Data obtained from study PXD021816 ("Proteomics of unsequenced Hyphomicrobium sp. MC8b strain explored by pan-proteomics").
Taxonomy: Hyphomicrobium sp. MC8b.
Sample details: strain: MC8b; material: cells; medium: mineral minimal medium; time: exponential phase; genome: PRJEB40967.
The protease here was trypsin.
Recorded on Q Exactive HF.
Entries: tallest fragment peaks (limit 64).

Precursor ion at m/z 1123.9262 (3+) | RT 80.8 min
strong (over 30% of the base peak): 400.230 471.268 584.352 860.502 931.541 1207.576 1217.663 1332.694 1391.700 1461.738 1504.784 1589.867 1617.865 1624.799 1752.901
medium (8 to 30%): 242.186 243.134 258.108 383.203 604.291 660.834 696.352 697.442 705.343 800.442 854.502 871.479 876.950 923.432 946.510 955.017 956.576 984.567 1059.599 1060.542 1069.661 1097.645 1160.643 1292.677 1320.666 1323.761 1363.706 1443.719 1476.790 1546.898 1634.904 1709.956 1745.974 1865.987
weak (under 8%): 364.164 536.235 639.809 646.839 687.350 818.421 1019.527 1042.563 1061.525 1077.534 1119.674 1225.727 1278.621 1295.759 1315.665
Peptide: LEYDPNRTAFIALIKYEDGTQAYILAPQR (50%) / LEYDPNRTAFIALLKYEDGTQAYILAPQR (50%)
Leucine and isoleucine cannot be told apart here.
Neutral mass: 3368.757 Da
Peak identities under the best match:
| m/z | ion |
|---|---|
| 400.23 | y3 |
| 471.27 | y4 |
| 584.35 | y5 |
| 697.44 | y6 |
| 860.50 | y7 |
| 931.54 | y8 |
| 1059.60 | y9 |
| 1160.64 | y10 |
| 1217.66 | y11 |
| 1332.69 | y12 |
| 1461.74 | y13 |
| 1624.80 | y14 |
| 1752.90 | y15 |
| 876.95 | y15^2+ |
| 1865.99 | y16 |
| 243.13 | b2 |
| 1207.58 | b10 |
| 604.29 | b10^2+ |
| 1320.67 | b11 |
| 660.83 | b11^2+ |
| 1391.70 | b12 |
| 696.35 | b12^2+ |
| 1504.78 | b13 |
| 1617.87 | b14 |
| 1745.97 | b15 |
| 955.02 | b16^2+ |
| 383.20 | y3-17 |
| 1042.56 | y9-17 |
| 1315.67 | y12-17 |
| 1443.72 | y13-18 |
| 687.35 | b12-18^2+ |
| 946.51 | b16-17^2+ |
| 1363.71 | a12 |
| 1476.79 | a13 |
| 1589.87 | a14 |
| 242.19 | internal IK |
| 536.24 | internal KYED |